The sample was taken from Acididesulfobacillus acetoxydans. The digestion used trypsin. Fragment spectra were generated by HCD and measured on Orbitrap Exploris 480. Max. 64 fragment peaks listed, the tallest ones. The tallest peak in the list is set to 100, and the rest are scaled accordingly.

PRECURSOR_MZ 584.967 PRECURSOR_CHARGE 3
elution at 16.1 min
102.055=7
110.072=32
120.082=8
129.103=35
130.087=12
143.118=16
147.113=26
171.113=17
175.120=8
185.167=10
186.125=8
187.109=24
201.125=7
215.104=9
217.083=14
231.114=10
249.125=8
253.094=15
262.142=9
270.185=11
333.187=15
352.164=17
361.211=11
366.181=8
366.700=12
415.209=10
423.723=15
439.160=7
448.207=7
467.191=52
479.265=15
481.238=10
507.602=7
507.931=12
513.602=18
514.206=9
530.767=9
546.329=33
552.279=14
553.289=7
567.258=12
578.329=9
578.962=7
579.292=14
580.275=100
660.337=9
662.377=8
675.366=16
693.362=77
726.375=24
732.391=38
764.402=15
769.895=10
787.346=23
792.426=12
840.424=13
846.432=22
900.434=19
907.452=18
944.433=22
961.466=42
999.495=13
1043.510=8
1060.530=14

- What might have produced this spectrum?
  1. DVHDIIVDNGEGKVDK: 0.99

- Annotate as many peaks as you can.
  580.275 = b(5); 693.362 = b(6); 467.191 = b(4); 961.466 = y(9); 732.391 = y(7); 129.103 = y(1)-H2O; 546.329 = y(5); 110.072 = immonium H; 147.113 = y(1); 187.109 = a(2); 846.432 = y(8); 944.433 = y(9)-NH3; 513.602 = y(14)³⁺; 907.452 = b(8); 352.164 = b(3); 675.366 = y(6); 479.265 = int. HDII; 253.094 = int. HD; 423.723 = y(8)²⁺; 1060.530 = y(10); 552.279 = a(5); 579.292 = precursor-NH3³⁺; 130.087 = y(1)-NH3; 366.700 = y(7)²⁺; 792.426 = b(7); 361.211 = y(3); 769.895 = y(14)²⁺; 415.209 = y(8)-NH3²⁺; 481.238 = y(9)²⁺; 262.142 = y(2); 215.104 = b(2); 530.767 = y(10)²⁺; 186.125 = int. GK; 1043.510 = y(10)-NH3; 366.181 = int. HDI; 102.055 = immonium E; 578.962 = precursor-H2O³⁺